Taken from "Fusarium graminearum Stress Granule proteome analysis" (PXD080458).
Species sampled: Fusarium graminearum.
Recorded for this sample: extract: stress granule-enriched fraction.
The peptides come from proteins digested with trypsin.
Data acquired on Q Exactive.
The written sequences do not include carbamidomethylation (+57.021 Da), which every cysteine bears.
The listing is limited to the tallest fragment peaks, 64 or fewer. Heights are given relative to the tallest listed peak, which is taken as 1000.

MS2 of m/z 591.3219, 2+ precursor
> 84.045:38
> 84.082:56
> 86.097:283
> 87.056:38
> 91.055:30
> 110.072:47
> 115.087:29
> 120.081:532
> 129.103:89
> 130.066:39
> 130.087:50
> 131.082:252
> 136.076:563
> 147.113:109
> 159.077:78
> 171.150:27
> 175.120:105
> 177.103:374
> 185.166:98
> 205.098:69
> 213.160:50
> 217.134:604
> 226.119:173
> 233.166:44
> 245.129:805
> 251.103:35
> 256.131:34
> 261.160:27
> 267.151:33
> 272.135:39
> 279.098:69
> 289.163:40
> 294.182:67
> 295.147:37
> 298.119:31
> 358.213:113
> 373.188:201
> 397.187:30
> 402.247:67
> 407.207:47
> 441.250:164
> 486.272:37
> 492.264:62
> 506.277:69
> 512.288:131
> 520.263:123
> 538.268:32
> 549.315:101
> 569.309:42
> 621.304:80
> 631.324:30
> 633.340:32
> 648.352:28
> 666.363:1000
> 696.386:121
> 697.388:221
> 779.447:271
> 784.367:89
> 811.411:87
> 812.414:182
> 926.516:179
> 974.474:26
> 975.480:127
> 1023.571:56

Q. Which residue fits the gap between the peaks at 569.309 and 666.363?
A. The spacing comes out at 97.054. That corresponds to proline (P), residue mass 97.053.

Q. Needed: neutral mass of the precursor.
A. Neutral mass = 2 × (m/z − 1.00728) = 1180.629 Da.

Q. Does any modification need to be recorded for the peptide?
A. No modification to report.

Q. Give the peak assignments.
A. 84.045 is immonium Q-NH3; 84.082 is immonium K-NH3; 86.097 is immonium L/I; 120.081 is immonium F; 129.103 is y1-H2O; 130.087 is y1-NH3; 131.082 is a2; 147.113 is y1; 159.077 is b2; 256.131 is b3; 294.182 is y2; 358.213 is int PFI; 373.188 is int PQF; 441.250 is y3; 486.272 is int FIPQ; 512.288 is y8^2; 569.309 is y4; 666.363 is y5; 779.447 is y6; 926.516 is y7; 1023.571 is y8

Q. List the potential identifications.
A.
#1 SAPFIPQFFK - 99%

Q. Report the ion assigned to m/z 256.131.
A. At m/z 256.131 the ion is b3, which denotes the first 3 residues (SAP), charge 1+.

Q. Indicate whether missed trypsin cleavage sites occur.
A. None.

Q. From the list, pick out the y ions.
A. y1, y2, y3, y4, y5, y6, y7 and y8.